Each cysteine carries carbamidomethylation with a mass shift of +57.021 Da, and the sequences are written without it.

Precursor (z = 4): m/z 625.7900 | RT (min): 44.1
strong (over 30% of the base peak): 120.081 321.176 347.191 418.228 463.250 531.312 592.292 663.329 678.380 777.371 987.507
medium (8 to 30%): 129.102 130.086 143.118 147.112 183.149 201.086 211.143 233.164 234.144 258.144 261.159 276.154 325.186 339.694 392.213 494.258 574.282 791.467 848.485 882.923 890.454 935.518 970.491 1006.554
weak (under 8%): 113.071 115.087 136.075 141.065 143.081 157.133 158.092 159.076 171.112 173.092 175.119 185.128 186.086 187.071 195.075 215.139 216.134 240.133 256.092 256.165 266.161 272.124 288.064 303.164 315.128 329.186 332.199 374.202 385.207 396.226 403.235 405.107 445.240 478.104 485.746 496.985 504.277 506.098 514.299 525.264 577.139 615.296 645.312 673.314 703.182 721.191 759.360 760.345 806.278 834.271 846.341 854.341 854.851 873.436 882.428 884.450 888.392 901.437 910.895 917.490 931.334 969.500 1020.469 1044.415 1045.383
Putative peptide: [Acetyl]-LDSCEPEFKADCASGIFLAAEK
Est. probability: 99%
Close rivals: -
Modified residues: acetylation on the N-terminus
Formula: C108H166N26O38S2
Calculated monoisotopic mass: 2499.1298 Da
Precursor error: +0.4 ppm
Intensity explained: 52%
Cleavages seen: 10 of 21
Taxon: Homo sapiens
Observed mass: 2499.131 Da
Assigned peaks:
115.087 int(AA-CO)
120.081 imm F
129.102 y(1)-H2O
130.086 y(1)-NH3
141.065 int(AS-H2O)
143.081 int(AA)
143.118 int(GI-CO)
147.112 y(1)
157.133 int(LA-CO)
159.076 int(AS)
171.112 int(GI)
173.092 int(AE-CO)
185.128 int(LA)
187.071 int(AD)
201.086 int(AE)
233.164 int(IF-CO)
256.165 int(LAA)
258.144 y(2)-H2O
261.159 int(IF)
266.161 y(5) 2+
272.124 int(AAE)
276.154 y(2)
332.199 int(FLA)
339.694 y(6) 2+
347.191 y(3)
385.207 int(LAAE)
403.235 int(FLAA)
418.228 y(4)
531.312 y(5)
678.380 y(6)
791.467 y(7)
846.341 b(15)-H2O 2+
848.485 y(8)
935.518 y(9)
1006.554 y(10)

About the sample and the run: Sample origin: Homo sapiens. Spectra were acquired by HCD fragmentation.